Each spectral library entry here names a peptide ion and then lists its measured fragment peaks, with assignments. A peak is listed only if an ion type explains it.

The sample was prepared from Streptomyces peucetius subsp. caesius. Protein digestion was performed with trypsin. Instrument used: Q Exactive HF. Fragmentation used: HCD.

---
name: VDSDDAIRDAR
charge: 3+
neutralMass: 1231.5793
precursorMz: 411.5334
msms:
  - [86.097, 32, "Imm-L/I"]
  - [112.087, 6, "Imm-R-NH3"]
  - [158.092, 5, "y1-NH3"]
  - [175.119, 37, "y1"]
  - [187.108, 15, "a2"]
  - [215.102, 7, "b2"]
  - [246.156, 100, "y2"]
  - [318.093, 5, "int. DSD"]
  - [351.205, 23, "y6++"]
  - [361.181, 5, "y3"]
  - [408.720, 14, "y7++"]
  - [456.255, 10, "int. DAIR"]
  - [500.261, 8, "y4-NH3"]
  - [509.749, 23, "y9++"]
  - [567.262, 31, "y10++"]
  - [799.399, 5, "y7-NH3"]
Probability correct: 0.99

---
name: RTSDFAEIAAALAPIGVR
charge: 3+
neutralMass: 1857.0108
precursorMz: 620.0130
msms:
  - [143.082, 6, "int. AA"]
  - [157.134, 6, "int. IA-CO"]
  - [158.093, 4, "y1-NH3"]
  - [173.092, 3, "int. AE-CO"]
  - [175.119, 18, "y1"]
  - [183.149, 7, "int. PI-CO"]
  - [185.129, 8, "int. IA"]
  - [201.087, 3, "int. AE"]
  - [211.143, 4, "int. PI"]
  - [256.166, 8, "int. IAA"]
  - [268.166, 5, "int. PIG"]
  - [271.177, 9, "y5++"]
  - [314.181, 4, "y3-NH3"]
  - [331.208, 8, "y3"]
  - [339.663, 6, "b6++"]
  - [345.193, 3, "b3"]
  - [367.232, 3, "int. PIGV"]
  - [404.186, 12, "b7++"]
  - [444.295, 5, "y4"]
  - [460.217, 12, "b4"]
  - [460.728, 27, "b8++"]
  - [487.244, 3, "b9-H2O++"]
  - [496.246, 30, "b9++"]
  - [524.321, 10, "y5-NH3"]
  - [531.767, 6, "b10++"]
  - [541.346, 76, "y5"]
  - [607.282, 9, "b5"]
  - [612.385, 52, "y6"]
  - [678.324, 21, "b6"]
  - [725.468, 44, "y7"]
  - [779.367, 9, "a7"]
  - [796.504, 36, "y8"]
  - [807.364, 100, "b7"]
  - [867.544, 32, "y9"]
  - [892.457, 5, "a8"]
  - [920.448, 19, "b8"]
  - [938.583, 17, "y10"]
  - [991.482, 11, "b9"]
  - [1062.519, 8, "b10"]
  - [1105.560, 6, "a11"]
  - [1133.562, 21, "b11"]
Probability correct: 0.99

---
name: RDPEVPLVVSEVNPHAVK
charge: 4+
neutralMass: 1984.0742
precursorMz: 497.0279
msms:
  - [147.113, 15, "y1"]
  - [255.110, 9, "b2-NH3"]
  - [272.137, 37, "b2"]
  - [286.178, 12, "int. VVS"]
  - [298.142, 8, "int. VSE-H2O"]
  - [306.158, 10, "int. PHA"]
  - [308.171, 7, "int. HAV"]
  - [310.212, 22, "int. VPL"]
  - [316.153, 7, "int. VSE"]
  - [317.221, 12, "y3"]
  - [347.680, 10, "b6++"]
  - [369.189, 9, "b3"]
  - [405.228, 11, "int. PHAV"]
  - [454.277, 14, "y4"]
  - [490.762, 8, "y9++"]
  - [551.331, 49, "y5"]
  - [569.303, 35, "a5"]
  - [597.298, 100, "b5"]
  - [665.384, 19, "y6"]
  - [764.438, 18, "y7"]
  - [779.440, 17, "a7"]
  - [807.439, 39, "b7"]
  - [893.490, 10, "y8"]
  - [980.519, 41, "y9"]
  - [1079.588, 16, "y10"]
  - [1178.648, 7, "y11"]
Probability correct: 0.99

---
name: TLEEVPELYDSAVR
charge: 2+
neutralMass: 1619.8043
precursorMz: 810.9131
msms:
  - [136.076, 4, "Imm-Y"]
  - [175.119, 11, "y1"]
  - [187.144, 43, "a2"]
  - [197.129, 9, "b2-H2O"]
  - [199.108, 3, "int. PE-CO"]
  - [201.124, 4, "int. EV-CO"]
  - [215.139, 30, "b2"]
  - [227.102, 6, "int. PE"]
  - [229.117, 5, "int. EV"]
  - [231.098, 4, "int. EE-CO"]
  - [241.082, 7, "int. EE-H2O"]
  - [243.134, 8, "int. LE"]
  - [259.093, 20, "int. EE"]
  - [326.171, 4, "b3-H2O"]
  - [344.182, 13, "b3"]
  - [358.162, 8, "int. EEV"]
  - [372.179, 4, "int. LEE"]
  - [432.257, 18, "y4"]
  - [445.229, 3, "a4"]
  - [455.213, 5, "b4-H2O"]
  - [473.225, 16, "b4"]
  - [525.266, 4, "y9++"]
  - [547.284, 4, "y5"]
  - [554.282, 3, "b5-H2O"]
  - [710.346, 7, "y6"]
  - [823.430, 9, "y7"]
  - [1031.519, 3, "y9-H2O"]
  - [1032.515, 4, "y9-H2O 13C"]
  - [1049.527, 100, "y9"]
  - [1148.593, 9, "y10"]
  - [1277.643, 7, "y11"]
  - [1406.685, 5, "y12"]
Probability correct: 0.99

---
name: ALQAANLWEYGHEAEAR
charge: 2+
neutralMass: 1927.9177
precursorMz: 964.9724
msms:
  - [136.076, 16, "Imm-Y"]
  - [143.082, 6, "int. AA"]
  - [157.134, 30, "a2"]
  - [159.091, 6, "Imm-W"]
  - [172.108, 6, "int. QA-CO"]
  - [175.119, 20, "y1"]
  - [185.129, 22, "b2"]
  - [186.088, 11, "int. AN"]
  - [200.103, 18, "int. QA"]
  - [221.093, 10, "int. YG"]
  - [242.150, 10, "int. LQ"]
  - [246.156, 35, "y2"]
  - [257.125, 12, "int. AAN"]
  - [271.141, 12, "int. QAA"]
  - [299.171, 8, "int. ANL"]
  - [313.187, 49, "b3"]
  - [370.210, 9, "int. AANL"]
  - [375.200, 7, "y3"]
  - [384.225, 26, "b4"]
  - [446.234, 24, "y4"]
  - [455.261, 12, "b5"]
  - [552.279, 12, "b6-NH3"]
  - [569.305, 8, "b6"]
  - [575.276, 15, "y5"]
  - [665.361, 11, "b7-NH3"]
  - [682.392, 17, "b7"]
  - [712.341, 14, "y6"]
  - [769.357, 48, "y7"]
  - [932.424, 58, "y8"]
  - [1043.459, 13, "y9-H2O"]
  - [1061.465, 70, "y9"]
  - [1247.545, 100, "y10"]
  - [1360.630, 40, "y11"]
  - [1457.660, 9, "y12-NH3"]
  - [1474.677, 45, "y12"]
  - [1545.707, 30, "y13"]
  - [1616.744, 22, "y14"]
Probability correct: 0.99